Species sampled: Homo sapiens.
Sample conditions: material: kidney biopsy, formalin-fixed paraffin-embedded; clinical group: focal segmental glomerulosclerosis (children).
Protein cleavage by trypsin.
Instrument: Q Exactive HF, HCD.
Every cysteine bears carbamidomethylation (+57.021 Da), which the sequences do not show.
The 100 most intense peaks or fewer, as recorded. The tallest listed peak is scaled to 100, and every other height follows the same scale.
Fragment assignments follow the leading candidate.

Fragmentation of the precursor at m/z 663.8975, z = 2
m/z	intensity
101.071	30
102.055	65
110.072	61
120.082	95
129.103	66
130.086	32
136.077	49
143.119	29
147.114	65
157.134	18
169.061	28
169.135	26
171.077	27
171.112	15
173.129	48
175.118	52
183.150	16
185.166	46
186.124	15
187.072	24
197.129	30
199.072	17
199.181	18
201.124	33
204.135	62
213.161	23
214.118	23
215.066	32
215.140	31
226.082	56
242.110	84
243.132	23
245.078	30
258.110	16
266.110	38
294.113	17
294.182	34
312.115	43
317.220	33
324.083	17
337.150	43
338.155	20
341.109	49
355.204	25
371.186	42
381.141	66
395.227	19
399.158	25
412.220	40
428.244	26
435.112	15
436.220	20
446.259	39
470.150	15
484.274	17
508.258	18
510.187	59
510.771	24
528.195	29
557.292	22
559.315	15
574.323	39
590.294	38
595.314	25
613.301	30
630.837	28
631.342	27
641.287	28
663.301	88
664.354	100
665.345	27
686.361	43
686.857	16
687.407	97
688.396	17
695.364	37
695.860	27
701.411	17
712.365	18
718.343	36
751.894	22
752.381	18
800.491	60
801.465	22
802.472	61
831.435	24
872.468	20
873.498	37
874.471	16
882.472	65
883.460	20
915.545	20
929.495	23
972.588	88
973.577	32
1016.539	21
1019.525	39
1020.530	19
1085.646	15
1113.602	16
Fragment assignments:
  101.071 imm(Q)
  171.077 b2
  175.118 y1
  214.118 a3
  242.110 b3
  355.204 b4
  412.220 b5
  802.472 y7
  915.545 y8
  972.588 y9
  1085.646 y10
Potential peptides:
  [Formyl]-AAAIGITQVVISR | 40%
Neutral mass: 1325.780 Da